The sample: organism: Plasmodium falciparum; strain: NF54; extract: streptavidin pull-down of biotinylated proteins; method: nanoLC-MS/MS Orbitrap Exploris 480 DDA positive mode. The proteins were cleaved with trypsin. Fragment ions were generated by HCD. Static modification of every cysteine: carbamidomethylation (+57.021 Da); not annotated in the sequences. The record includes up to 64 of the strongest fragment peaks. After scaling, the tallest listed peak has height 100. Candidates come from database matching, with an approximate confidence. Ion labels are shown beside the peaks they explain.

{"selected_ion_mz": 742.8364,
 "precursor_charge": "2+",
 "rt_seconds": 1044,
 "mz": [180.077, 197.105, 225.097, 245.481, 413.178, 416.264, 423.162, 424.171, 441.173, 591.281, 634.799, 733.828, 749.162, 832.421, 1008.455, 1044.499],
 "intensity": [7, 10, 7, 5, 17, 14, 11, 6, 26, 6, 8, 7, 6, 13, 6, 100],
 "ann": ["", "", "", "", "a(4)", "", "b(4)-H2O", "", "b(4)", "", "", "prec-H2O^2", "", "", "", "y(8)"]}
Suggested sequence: NDPNYKEAYENK, probability 50%; something unlisted, probability 50%